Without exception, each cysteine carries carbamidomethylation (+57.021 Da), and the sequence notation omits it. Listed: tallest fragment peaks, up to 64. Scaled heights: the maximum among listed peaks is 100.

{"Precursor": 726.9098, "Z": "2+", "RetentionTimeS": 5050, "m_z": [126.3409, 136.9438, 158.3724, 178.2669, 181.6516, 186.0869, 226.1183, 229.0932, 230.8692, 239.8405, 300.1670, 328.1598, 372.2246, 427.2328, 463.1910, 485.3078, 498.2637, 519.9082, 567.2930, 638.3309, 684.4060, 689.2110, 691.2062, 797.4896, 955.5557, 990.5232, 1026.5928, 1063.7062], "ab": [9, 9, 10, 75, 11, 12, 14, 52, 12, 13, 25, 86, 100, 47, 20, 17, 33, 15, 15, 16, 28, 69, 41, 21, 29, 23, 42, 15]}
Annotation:
| m/z | ion |
|---|---|
| 372.2246 | y3 |
| 485.3078 | y4 |
| 684.4060 | y6 |
| 797.4896 | y7 |
| 955.5557 | y9 |
| 1026.5928 | y10 |
| 229.0932 | b2 |
| 328.1598 | b3 |
| 427.2328 | b4 |
| 498.2637 | b5 |
| 567.2930 | b6-H2O |
| 638.3309 | b7-H2O |
| 300.1670 | a3 |
| 226.1183 | internal PQ |
Top candidate: [+43.0058]-ANVVASALAQIPQK [0.90]
Modified residues: carbamylation on the N-terminus
Theoretical neutral mass: 1451.8096 Da
Precursor error: -3.2 ppm
Species: Mus musculus
Order not fixed by the main ion series: A1-N2, S6-A7, A9-Q10, P12-K14

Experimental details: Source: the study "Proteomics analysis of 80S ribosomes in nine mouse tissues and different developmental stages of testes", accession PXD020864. Taxon: Mus musculus. Sample details: material: liver; time: adult; extract: 80S ribosome (monosome) proteins. For digestion, trypsin was used. The fragmentation method was HCD, and the measurements were made on Orbitrap Fusion Lumos.